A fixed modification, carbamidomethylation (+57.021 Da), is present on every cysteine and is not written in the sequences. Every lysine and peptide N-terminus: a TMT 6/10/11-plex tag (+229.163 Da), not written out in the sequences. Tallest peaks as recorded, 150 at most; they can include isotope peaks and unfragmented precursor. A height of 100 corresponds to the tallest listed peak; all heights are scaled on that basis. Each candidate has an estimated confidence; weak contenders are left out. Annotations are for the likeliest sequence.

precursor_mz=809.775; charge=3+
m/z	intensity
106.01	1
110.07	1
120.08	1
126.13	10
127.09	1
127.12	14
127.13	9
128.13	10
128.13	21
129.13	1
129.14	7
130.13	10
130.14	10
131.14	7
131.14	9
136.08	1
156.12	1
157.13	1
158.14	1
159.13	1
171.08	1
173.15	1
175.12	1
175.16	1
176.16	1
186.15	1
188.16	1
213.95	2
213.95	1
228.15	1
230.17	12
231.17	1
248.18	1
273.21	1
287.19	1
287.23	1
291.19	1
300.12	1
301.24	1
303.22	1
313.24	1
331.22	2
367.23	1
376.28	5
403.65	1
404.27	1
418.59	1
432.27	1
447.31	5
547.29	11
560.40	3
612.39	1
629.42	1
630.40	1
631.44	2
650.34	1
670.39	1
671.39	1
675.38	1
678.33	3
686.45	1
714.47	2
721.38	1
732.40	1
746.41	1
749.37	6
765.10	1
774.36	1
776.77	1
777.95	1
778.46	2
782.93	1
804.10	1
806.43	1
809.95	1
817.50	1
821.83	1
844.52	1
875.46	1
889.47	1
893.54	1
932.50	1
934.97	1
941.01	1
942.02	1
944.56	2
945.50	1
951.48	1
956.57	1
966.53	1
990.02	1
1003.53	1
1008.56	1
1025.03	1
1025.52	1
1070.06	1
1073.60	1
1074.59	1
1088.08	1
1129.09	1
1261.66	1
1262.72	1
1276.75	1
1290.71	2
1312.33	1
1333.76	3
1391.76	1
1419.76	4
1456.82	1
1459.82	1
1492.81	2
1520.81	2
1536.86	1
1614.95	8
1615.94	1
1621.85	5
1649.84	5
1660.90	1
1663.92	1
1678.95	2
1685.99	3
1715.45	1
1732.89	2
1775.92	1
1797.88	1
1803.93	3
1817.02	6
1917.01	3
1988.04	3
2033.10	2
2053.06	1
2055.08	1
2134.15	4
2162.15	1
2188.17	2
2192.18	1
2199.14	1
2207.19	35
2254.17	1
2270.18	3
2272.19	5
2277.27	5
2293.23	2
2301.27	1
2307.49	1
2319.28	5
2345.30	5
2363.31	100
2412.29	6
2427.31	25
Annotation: y1 +K (376.28) | y2 +A (447.31) | y3 +L (560.40) | y4 +A (631.44) | y7 +TEM[Oxidation] (1008.56) | y11 (1678.95) | y13 2+ +MA (941.01) | b1 +T (331.22) | b2 +T (432.27) | b3 +D (547.29) | b4 +M (678.33) | b5 +A (749.37) | b8 +PSK (1290.71) | b9 +E (1419.76) | b10 +T (1520.81) | b11 +E (1649.84) | y5-CH4SO (714.47) | y7-CH4SO (944.56) | y8-CH4SO (1073.60) | y10-NH3 2+ (782.93) | y11-CH4SO (1614.95) | y12-CH4SO (1685.99) | y13-CH4SO (1817.02) | y13-NH3 2+ (932.50) | y14-NH3 2+ (990.02) | y15-CH4SO (2033.10) | b12-CH4SO (1732.89) | b13-CH4SO (1803.93) | b14-CH4SO (1917.01) | b15-CH4SO (1988.04) | a1 (303.22) | a2 (404.27) | a4 (650.34) | a5 (721.38) | a8 (1262.72) | a9 (1391.76) | a10 (1492.81) | a11 (1621.85) | p-NH3 3+ (804.10) | p (2427.31) | tag ion (230.17) | reporter ion (126.13) | reporter ion (127.12) | reporter ion (127.13) | reporter ion (128.13) | reporter ion (128.13) | reporter ion (129.13) | reporter ion (129.14) | reporter ion (130.13) | reporter ion (130.14) | reporter ion (131.14) | reporter ion (131.14) | tag ion iso1 (231.17) | y11-CH4SO iso1 (1615.94)
Proposed sequence: TTDMAPSKETEM[Oxidation]ALAK [almost certain, 99%]
Mods: oxidation on M12 | Molecular formula: C95[13C]12H182N21[15N]3O34S2 | Intensity explained: 53% | Bond coverage: 13 of 15 | Source protein: Microtubule-associated protein 4 (MAP4, P27816) | Organism: Homo sapiens | Neutral mass: 2426.303 Da | Order taken from the database: P6-K8

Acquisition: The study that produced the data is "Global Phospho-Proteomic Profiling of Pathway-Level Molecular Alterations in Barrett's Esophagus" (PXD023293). Sample species: Homo sapiens. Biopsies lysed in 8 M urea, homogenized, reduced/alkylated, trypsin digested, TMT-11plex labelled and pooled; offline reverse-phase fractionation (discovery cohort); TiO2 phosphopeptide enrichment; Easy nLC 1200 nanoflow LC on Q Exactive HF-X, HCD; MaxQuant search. Experimental condition: material: esophageal biopsy; multiplexed: Barrett's esophagus, paired adjacent normal and non-Barrett's control biopsies. Cleavage enzyme: trypsin. Measured on Q Exactive HF-X. Fragment peaks have been charge-reduced to 1+ wherever their charge could be determined.